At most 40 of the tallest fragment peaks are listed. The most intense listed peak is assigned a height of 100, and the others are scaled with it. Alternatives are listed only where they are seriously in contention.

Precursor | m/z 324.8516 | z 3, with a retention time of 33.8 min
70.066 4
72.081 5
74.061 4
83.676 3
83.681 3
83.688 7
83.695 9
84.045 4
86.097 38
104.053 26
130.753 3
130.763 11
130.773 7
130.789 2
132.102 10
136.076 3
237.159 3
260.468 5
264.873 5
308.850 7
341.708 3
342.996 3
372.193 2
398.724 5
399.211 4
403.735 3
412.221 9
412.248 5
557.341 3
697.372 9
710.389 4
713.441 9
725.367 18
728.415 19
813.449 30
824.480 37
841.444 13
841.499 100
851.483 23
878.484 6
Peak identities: y1 +L (132.102); y5 (557.341); y6 +R (713.441); y7 +Q (841.499); b7 (841.444); y7-NH3 (824.480); y7-H2O^2 (412.248); b7-H2O^2 (412.221); a7 (813.449); imm. P (70.066); imm. T (74.061); imm. Q-NH3 (84.045); imm. L/I (86.097); imm. M (104.053)
Top hit: MQRARPTL
Chance of being right: 0.95
Alternative assignments: n/a
Modified residues: none
Backbone bonds with an ion: 4 of 7
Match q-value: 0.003
From protein: Insulin-like growth factor-binding protein 3 (IGFBP3, P17936)
Protein positions: 1-8
Species: Homo sapiens
Stretches of unproven order: A4-T7

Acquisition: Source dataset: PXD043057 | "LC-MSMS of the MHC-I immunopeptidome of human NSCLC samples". The sample was prepared from Homo sapiens. Experimental condition: material: lung tumor tissue; clinical group: non-small cell lung carcinoma; extract: MHC class I immunoprecipitation (W6/32), eluted peptides. The experiment did not involve protease digestion of the sample. Acquisition was done on orbitrap.